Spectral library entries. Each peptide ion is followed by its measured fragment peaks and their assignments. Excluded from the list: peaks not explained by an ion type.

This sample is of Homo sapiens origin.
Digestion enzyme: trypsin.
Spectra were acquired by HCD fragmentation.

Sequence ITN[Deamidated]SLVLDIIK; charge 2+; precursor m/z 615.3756
129.103	532	y1-H2O
130.086	341	y1-NH3
147.113	585	y1
187.145	999	a2
215.140	589	b2
260.197	250	y2
304.116	81	int(TN[Deamidated]S)
342.203	91	int(LDI)
373.280	91	y3
399.187	99	b4-H2O
488.309	133	y4
558.827	133	y10^2+
601.391	380	y5
700.458	140	y6
813.539	264	y7
900.583	97	y8
1015.606	726	y9
1116.639	339	y10
Probability correct: 99%

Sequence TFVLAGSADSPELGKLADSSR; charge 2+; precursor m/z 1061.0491
120.081	66	imm(F)
175.119	108	y1
185.128	62	int(LA)
213.160	73	int(VL)
221.128	350	a2
242.150	57	int(LAG)
247.143	48	int(FV)
249.123	999	b2
330.182	48	b3-H2O
348.192	974	b3
349.185	565	y3
360.228	40	int(FVL)
443.266	59	b4-H2O
461.276	229	b4
464.210	132	y4
504.320	71	a5
514.306	95	b5-H2O
532.315	125	b5
535.246	205	y5
571.324	71	b6-H2O
586.819	48	y11^2+
589.337	52	b6
630.332	107	y12^2+
648.330	228	y6
658.358	58	b7-H2O
676.368	46	b7
729.395	62	b8-H2O
766.881	74	y15^2+
776.427	77	y7
795.390	182	y16^2+
830.911	207	y17^2+
833.447	270	y8
862.431	74	b9
878.444	49	b18-NH3^2+
887.453	285	y18^2+
936.985	169	y19^2+
946.534	162	y9
949.463	55	b10
1052.042	122	precursor-H2O^2+
1052.540	172	precursor-NH3^2+
1172.627	531	y11
1259.659	554	y12
1374.687	315	y13
1445.724	248	y14
1532.755	177	y15
1589.779	556	y16
1660.817	348	y17
1772.904	40	b18
1773.904	139	y18
Probability correct: 99%

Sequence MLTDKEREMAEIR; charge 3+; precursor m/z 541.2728
102.055	138	imm(E)
104.053	476	imm(M)
158.092	99	y1-NH3
175.119	668	y1
197.128	133	int(LT-H2O)
215.139	99	int(LT)
217.136	962	a2
244.129	74	int(DK)
245.132	108	b2
271.176	75	y2-NH3
288.202	999	y2
452.737	136	y7^2+
517.257	103	y8^2+
572.793	89	y9-NH3^2+
581.305	664	y9^2+
619.324	85	y5
630.309	93	y10-NH3^2+
638.818	246	y10^2+
680.831	154	y11-NH3^2+
689.341	941	y11^2+
736.877	74	y12-H2O^2+
737.376	76	y12-NH3^2+
745.884	383	y12^2+
748.364	104	y6
Probability correct: 99%

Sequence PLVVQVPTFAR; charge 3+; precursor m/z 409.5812
101.072	98	imm(Q)
120.081	32	imm(F)
158.093	22	y1-NH3
171.113	34	int(PT-CO)
171.150	31	int(VV-CO)
175.119	155	y1
183.149	82	a2
199.108	38	int(PT)
199.145	30	int(VV)
211.144	211	b2
228.135	55	int(VQ)
246.157	24	y2
296.166	251	y5^2+
310.212	296	b3
327.203	22	int(VVQ)
393.225	133	y3
400.720	78	y7-H2O^2+
494.272	245	y4
509.346	14	a5
519.330	30	b5-H2O
520.314	44	b5-NH3
537.340	267	b5
573.315	210	y5-H2O
574.298	14	y5-NH3
591.326	999	y5
636.409	24	b6
690.398	33	y6
Probability correct: 99%

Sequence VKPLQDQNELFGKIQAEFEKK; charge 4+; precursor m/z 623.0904
101.071	38	imm(Q)
102.055	49	imm(E)
120.081	221	imm(F)
129.102	999	y1-H2O
130.086	52	y1-NH3
147.112	78	y1
211.144	61	b2-NH3
228.170	79	b2
275.207	76	y2
333.190	28	int(FGK)
339.202	61	int(PLQ)
357.175	22	int(LQD)
446.275	29	int(LFGK)
454.229	70	int(PLQD)
551.317	45	y4
560.819	28	y9^2+
589.329	59	y10^2+
662.864	99	y11^2+
696.333	27	int(PLQDQN)
719.413	28	y12^2+
719.909	38	y12^2+ 13C
751.393	57	y6
809.453	331	b7
862.431	49	y7-NH3
879.454	68	y7
992.540	83	y8
1177.663	37	y10
Probability correct: 99%